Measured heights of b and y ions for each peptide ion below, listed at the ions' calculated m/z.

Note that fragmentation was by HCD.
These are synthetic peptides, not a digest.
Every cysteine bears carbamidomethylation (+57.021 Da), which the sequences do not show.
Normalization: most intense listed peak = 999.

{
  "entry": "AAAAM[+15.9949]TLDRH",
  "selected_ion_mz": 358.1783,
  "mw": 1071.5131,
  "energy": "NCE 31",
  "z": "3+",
  "MZ": [156.077, 641.337, 143.081, 312.178, 540.289, 427.205, 394.690, 430.208, 214.119, 788.372, 465.727, 321.172, 859.409, 270.648, 285.156, 501.245, 156.593],
  "y": [999, 769, 729, 400, 400, 360, 280, 220, 140, 110, 100, 60, 50, 40, 30, 30, 10],
  "label": ["y1", "y5", "b2", "y2", "y4", "y3", "y6++", "y7++", "b3", "y6", "y8++", "y5++", "y7", "y4++", "b4", "y9++", "y2++"]
}

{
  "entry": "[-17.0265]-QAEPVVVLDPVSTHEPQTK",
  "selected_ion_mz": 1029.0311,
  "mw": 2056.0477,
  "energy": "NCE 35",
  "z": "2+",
  "MZ": [508.240, 1123.574, 409.172, 473.272, 607.309, 1238.601, 1351.685, 1450.754, 562.291, 927.453, 739.373, 602.314, 1549.822, 706.377, 840.421, 248.160, 312.119, 147.113, 183.076, 376.219, 619.804, 676.346, 725.880, 1026.521, 775.415, 841.425],
  "y": [999, 500, 480, 470, 360, 160, 160, 150, 110, 110, 100, 80, 70, 60, 60, 50, 50, 20, 20, 20, 20, 20, 20, 20, 10, 10],
  "label": ["b5", "y10", "b4", "y4", "b6", "y11", "y12", "y13", "y10++", "y8", "y6", "y5", "y14", "b7", "y7", "y2", "b3", "y1", "b2", "y3", "y11++", "y12++", "y13++", "y9", "y14++", "b16++"]
}

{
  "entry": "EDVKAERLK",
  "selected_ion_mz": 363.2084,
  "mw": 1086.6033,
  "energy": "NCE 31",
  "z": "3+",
  "MZ": [616.378, 372.740, 308.692, 147.113, 422.274, 471.256, 545.341, 479.788, 744.473, 416.298, 414.714, 208.653, 245.077, 260.197, 273.174, 543.277],
  "y": [999, 888, 682, 317, 285, 285, 254, 174, 143, 127, 63, 48, 48, 48, 48, 16],
  "label": ["y5", "y6++", "y5++", "y1", "y7++", "b8++", "y4", "y8++", "y6", "y3", "b7++", "y3++", "b2", "y2", "y4++", "b5"]
}

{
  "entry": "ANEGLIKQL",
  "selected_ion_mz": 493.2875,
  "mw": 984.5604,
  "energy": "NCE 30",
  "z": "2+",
  "MZ": [186.087, 388.255, 800.488, 671.445, 501.340, 260.160, 132.102, 315.130, 485.235, 854.473, 614.424, 372.151, 598.320],
  "y": [999, 739, 569, 549, 470, 430, 260, 210, 160, 130, 120, 110, 90],
  "label": ["b2", "y3", "y7", "y6", "y4", "y2", "y1", "b3", "b5", "b8", "y5", "b4", "b6"]
}

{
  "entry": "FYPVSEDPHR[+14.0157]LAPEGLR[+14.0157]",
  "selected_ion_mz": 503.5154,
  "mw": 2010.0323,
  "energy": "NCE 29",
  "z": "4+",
  "MZ": [752.897, 587.346, 567.641, 391.900, 802.431, 585.336, 311.139, 709.381, 293.171, 538.820, 644.860, 502.267, 359.240, 535.290, 470.290, 488.283, 189.135, 656.373, 621.995],
  "y": [999, 689, 500, 490, 270, 140, 90, 80, 70, 70, 70, 60, 50, 40, 30, 30, 20, 20, 10],
  "label": ["y13++", "y10++", "y15+++", "y10+++", "y14++", "y5", "b2", "y12++", "y5++", "y9++", "y11++", "y13+++", "y3", "y14+++", "y8++", "y4", "y1", "y6", "y16+++"]
}

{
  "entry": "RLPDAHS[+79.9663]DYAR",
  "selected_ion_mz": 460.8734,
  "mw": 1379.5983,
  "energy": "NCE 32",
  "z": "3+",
  "MZ": [482.272, 553.309, 409.219, 414.655, 524.246, 175.119, 450.174, 270.192, 691.245, 345.688, 486.700, 246.156, 556.214, 690.368],
  "y": [999, 460, 250, 180, 150, 140, 140, 80, 70, 60, 60, 40, 20, 10],
  "label": ["b4", "b5", "y3", "y6++", "y4", "y1", "y7++", "b2", "y5", "b6++", "b8++", "y2", "y9++", "b6"]
}

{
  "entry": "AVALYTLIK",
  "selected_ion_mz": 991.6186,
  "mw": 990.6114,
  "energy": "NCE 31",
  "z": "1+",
  "MZ": [242.150, 474.329, 355.234, 619.345, 637.392, 518.297, 821.513, 732.429, 373.281, 171.113],
  "y": [999, 779, 739, 629, 529, 430, 350, 340, 280, 250],
  "label": ["b3", "y4", "b4", "b6", "y5", "b5", "y7", "b7", "y3", "b2"]
}

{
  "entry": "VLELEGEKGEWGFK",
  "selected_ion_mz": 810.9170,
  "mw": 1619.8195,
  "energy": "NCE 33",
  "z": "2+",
  "MZ": [213.160, 342.202, 1037.505, 704.841, 1166.548, 723.346, 537.282, 640.320, 761.383, 1279.632, 1408.674, 851.441, 147.113, 351.203, 294.181, 583.777, 455.286, 519.256, 980.484, 1084.552, 666.325, 426.224, 770.393, 641.350, 955.509, 1327.653, 1270.631, 1474.721, 1521.758, 664.330],
  "y": [999, 789, 639, 500, 450, 440, 410, 400, 350, 290, 270, 260, 250, 240, 180, 140, 110, 100, 90, 80, 60, 40, 40, 30, 30, 30, 20, 20, 20, 10],
  "label": ["b2", "b3", "y9", "y12++", "y10", "y6", "y4", "y11++", "y13++", "y11", "y12", "y7", "y1", "y3", "y2", "y10++", "b4", "y9++", "y8", "b10", "y5", "y7++", "b7", "b6", "b9", "b12", "b11", "b13", "y13", "b12++"]
}

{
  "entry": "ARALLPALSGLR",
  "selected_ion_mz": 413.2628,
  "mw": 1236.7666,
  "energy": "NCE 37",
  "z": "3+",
  "MZ": [525.351, 432.257, 412.267, 545.341, 693.441, 175.119, 616.378, 345.224, 713.430, 299.183, 228.146, 311.705, 288.203, 622.404, 357.219],
  "y": [999, 889, 609, 490, 470, 430, 420, 320, 190, 160, 110, 50, 40, 30, 20],
  "label": ["b5", "y4", "b4", "y5", "b7", "y1", "y6", "y3", "y7", "b3", "b2", "b6++", "y2", "b6", "y7++"]
}

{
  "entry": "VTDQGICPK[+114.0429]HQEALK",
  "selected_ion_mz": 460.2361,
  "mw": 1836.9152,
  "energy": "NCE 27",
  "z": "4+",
  "MZ": [697.864, 612.811, 532.796, 460.277, 761.893, 580.290, 819.407, 147.113, 669.353, 501.230, 201.123, 725.394, 1064.585, 588.335, 331.234, 408.877, 484.270, 508.265, 546.607, 260.197, 614.314, 355.533],
  "y": [999, 879, 809, 320, 230, 200, 190, 170, 170, 160, 140, 120, 120, 80, 70, 70, 70, 70, 70, 60, 60, 40],
  "label": ["y11++", "y9++", "y8++", "y4", "y12++", "y14+++", "y13++", "y1", "y10++", "b5", "b2", "y6", "y8", "y5", "y3", "y9+++", "y7++", "y12+++", "y13+++", "y2", "b6", "y8+++"]
}